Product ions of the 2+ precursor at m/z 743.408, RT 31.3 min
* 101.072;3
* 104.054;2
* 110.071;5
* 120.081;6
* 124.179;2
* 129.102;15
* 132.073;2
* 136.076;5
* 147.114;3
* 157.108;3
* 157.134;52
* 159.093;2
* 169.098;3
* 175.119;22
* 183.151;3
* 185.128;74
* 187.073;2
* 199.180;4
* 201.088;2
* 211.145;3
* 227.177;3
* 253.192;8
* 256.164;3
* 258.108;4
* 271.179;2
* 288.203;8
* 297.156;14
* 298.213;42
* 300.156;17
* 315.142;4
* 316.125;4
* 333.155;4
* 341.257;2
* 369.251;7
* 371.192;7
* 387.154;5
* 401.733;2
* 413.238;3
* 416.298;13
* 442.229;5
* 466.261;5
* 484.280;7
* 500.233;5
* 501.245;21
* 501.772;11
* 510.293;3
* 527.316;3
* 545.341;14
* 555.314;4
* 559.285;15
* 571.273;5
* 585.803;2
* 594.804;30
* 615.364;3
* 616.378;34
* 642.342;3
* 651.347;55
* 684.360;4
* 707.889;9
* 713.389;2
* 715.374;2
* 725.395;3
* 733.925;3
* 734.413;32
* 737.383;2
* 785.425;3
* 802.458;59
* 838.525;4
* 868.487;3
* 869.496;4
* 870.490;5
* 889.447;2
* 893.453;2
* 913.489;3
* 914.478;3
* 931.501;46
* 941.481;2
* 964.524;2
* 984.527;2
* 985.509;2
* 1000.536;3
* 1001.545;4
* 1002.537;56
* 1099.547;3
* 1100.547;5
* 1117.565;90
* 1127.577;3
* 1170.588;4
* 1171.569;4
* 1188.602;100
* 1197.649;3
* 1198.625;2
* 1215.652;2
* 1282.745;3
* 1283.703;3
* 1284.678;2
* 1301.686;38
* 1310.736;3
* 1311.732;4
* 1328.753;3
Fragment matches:
y1 +R 175.119
y2 +I 288.203
y3 +K 416.298
y4 +E 545.341
y5 +A 616.378
y6 +W 802.458
y6²⁺ 401.733
y7 +E 931.501
y8 +A 1002.537
y8²⁺ 501.772
y9 +D 1117.565
y9²⁺ 559.285
y10 +A 1188.602
y10²⁺ 594.804
y11 +L 1301.686
y11²⁺ 651.347
y12²⁺ +L 707.889
b2 +AL 185.128
b3 +L 298.213
b4 +A 369.251
b5 +D 484.280
b6 +A 555.314
b7 +E 684.360
b9 +WA 941.481
y1-H2O 157.108
y2-NH3 271.179
y6-NH3 785.425
y7-H2O 913.489
y7-NH3 914.478
y8-H2O 984.527
y8-NH3 985.509
y9-H2O 1099.547
y9-NH3 1100.547
y10-H2O 1170.588
y10-NH3 1171.569
y10-H2O²⁺ 585.803
y11-H2O²⁺ 642.342
a2 157.134
a4 341.257
a6 527.316
int AD 187.073
int LL-CO 199.180
int AE 201.088
int LL 227.177
int ADA 258.108
int LAD 300.156
int LADA 371.192
int ADAE 387.154
int LLAD 413.238
immonium W 159.093
Sequence: ALLADAEWAEKIR, 0.99
Chemical formula: C67H108N18O20; Theoretical neutral mass: 1484.7987 Da; Share of listed intensity explained: 79%; Backbone bonds with an ion: 12 of 12; Order not fixed by the main ion series: none

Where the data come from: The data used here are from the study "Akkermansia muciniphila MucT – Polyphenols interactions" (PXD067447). The specimen is from Akkermansia muciniphila ATCC BAA-835. Sample conditions: strain: MucT (ATCC BAA-835); material: cells; medium: basal medium; treatment: vehicle control; time: 21 h. Digest: trypsin. Instrument = Orbitrap Exploris 480; fragmentation = HCD.